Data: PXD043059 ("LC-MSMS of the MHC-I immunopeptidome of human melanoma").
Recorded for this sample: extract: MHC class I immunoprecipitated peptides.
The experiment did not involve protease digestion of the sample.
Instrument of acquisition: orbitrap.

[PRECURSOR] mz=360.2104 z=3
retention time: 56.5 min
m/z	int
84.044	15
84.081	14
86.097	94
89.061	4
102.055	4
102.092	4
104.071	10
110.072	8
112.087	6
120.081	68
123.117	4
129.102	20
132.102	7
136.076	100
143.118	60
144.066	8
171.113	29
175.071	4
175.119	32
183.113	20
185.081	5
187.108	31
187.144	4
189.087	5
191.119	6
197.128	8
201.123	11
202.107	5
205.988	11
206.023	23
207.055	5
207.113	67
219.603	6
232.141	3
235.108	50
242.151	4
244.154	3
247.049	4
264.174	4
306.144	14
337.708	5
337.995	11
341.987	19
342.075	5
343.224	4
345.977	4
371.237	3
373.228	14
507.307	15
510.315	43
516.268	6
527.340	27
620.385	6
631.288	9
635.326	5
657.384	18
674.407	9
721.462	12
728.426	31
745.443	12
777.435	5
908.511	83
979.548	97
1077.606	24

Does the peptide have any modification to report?
No reportable modification.

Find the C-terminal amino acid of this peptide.
Arginine, written R.

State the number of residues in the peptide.
9 residues.

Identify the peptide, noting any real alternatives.
VAYAFPRVR
Confidence: 99%

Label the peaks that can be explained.
136.08 Imm-Y, 979.55 y8, 908.51 y7, 120.08 Imm-F, 207.11 AY-CO internal, 143.12 a2, 235.11 AY internal, 510.32 y4-NH3, 175.12 y1, 728.43 y6-NH3, 171.11 b2, 527.34 y4, 657.38 y5-NH3, 306.14 AYA internal, 373.23 y6++, 745.44 y6, 674.41 y5, 112.09 Imm-R-NH3, 337.71 y5++, 264.17 y4++

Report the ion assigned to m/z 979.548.
mz=979.548; ion=y8; description=the last 8 residues (AYAFPRVR), charge 1+